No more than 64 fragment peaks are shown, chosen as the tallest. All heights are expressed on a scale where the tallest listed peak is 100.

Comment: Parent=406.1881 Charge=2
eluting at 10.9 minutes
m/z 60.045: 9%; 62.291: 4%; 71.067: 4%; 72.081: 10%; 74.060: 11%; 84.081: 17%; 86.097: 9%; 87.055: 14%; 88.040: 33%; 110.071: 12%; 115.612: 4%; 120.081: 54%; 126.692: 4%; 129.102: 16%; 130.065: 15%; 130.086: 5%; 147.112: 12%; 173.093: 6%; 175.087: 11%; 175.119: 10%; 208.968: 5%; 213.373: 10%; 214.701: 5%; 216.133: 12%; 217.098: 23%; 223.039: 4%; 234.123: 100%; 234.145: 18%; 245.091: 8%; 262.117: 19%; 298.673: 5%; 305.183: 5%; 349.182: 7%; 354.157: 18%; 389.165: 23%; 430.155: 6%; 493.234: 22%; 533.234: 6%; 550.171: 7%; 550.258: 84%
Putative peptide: NFGSGSSR [good, 90%]
Theoretical neutral mass: 810.3620 Da
Error: -0.5 ppm
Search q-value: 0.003
Neutral mass: 810.362 Da
Order not shown by the fragments: N1-F2, S4-G5
Annotated peaks:
m/z 60.045: 9% <imm S>; 62.291: 4% <unknown>; 71.067: 4% <unknown>; 72.081: 10% <unknown>; 74.060: 11% <unknown>; 84.081: 17% <unknown>; 86.097: 9% <unknown>; 87.055: 14% <a1>; 88.040: 33% <unknown>; 110.071: 12% <unknown>; 115.612: 4% <unknown>; 120.081: 54% <imm F>; 126.692: 4% <unknown>; 129.102: 16% <unknown>; 130.065: 15% <unknown>; 130.086: 5% <unknown>; 147.112: 12% <unknown>; 173.093: 6% <unknown>; 175.087: 11% <unknown>; 175.119: 10% <y1>; 208.968: 5% <unknown>; 213.373: 10% <unknown>; 214.701: 5% <unknown>; 216.133: 12% <unknown>; 217.098: 23% <unknown>; 223.039: 4% <unknown>; 234.123: 100% <a2>; 234.145: 18% <unknown>; 245.091: 8% <b2-NH3>; 262.117: 19% <b2>; 298.673: 5% <unknown>; 305.183: 5% <unknown>; 349.182: 7% <y3>; 354.157: 18% <unknown>; 389.165: 23% <unknown>; 430.155: 6% <unknown>; 493.234: 22% <y5>; 533.234: 6% <y6-NH3>; 550.171: 7% <unknown>; 550.258: 84% <y6>

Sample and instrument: The sample was prepared from Maribacter sp. MAR_2009_72. The peptides result from digestion with trypsin. Mass spectrometer Q Exactive HF, fragmentation HCD.